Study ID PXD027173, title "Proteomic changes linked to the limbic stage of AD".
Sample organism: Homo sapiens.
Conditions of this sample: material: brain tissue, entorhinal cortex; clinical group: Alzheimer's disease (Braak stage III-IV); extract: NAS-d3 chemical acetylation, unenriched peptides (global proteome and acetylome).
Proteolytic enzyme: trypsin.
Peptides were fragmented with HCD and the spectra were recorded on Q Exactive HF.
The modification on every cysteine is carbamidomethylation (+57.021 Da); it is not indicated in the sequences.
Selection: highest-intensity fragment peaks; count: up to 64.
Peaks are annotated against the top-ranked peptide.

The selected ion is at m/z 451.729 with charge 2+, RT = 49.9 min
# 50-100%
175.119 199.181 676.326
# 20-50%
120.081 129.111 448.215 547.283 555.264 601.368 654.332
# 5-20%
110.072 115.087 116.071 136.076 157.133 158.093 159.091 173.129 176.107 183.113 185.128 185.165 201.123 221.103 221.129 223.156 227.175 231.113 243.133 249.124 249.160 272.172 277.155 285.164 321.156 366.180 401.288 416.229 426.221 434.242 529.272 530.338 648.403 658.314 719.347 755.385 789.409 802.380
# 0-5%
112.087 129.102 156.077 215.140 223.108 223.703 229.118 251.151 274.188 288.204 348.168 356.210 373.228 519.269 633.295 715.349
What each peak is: 110.072 imm H, 112.087 imm R-NH3, 120.081 imm F, 158.093 y1-NH3, 175.119 y1, 221.129 a2, 231.113 b2-H2O, 249.124 b2, 426.221 y4, 555.264 y5, 654.332 y6, 755.385 y7
ID: FTVEGGHR (confident, 99%)
PTMs: none
Chemical formula: C39H59N13O12
Monoisotopic mass: 901.4406 Da
Explained intensity: 31%
Bonds covered: 5 of 7
Precursor neutral mass: 901.443 Da
Stretches of unproven order: G5-H7